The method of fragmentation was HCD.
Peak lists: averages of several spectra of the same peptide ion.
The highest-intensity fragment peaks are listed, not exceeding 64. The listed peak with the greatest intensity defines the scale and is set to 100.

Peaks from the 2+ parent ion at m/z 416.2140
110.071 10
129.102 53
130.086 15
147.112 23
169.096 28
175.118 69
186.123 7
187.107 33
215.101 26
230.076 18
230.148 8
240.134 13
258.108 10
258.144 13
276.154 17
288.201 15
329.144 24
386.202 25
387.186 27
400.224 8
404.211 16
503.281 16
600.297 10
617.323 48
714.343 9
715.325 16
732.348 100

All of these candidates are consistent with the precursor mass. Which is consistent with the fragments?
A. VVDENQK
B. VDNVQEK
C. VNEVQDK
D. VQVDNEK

Answer: B

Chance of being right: 99%
Marked peaks: {"y1": 147.112, "y2": 276.154, "y3": 404.211, "y4": 503.281, "y5": 617.323, "y6": 732.348, "b2": 215.101, "b3": 329.144, "y1-H2O": 129.102, "y1-NH3": 130.086, "y2-H2O": 258.144, "y3-H2O": 386.202, "y3-NH3": 387.186, "y5-NH3": 600.297, "y6-H2O": 714.343, "y6-NH3": 715.325, "a2": 187.107, "internal DN": 230.076, "internal QE": 258.108}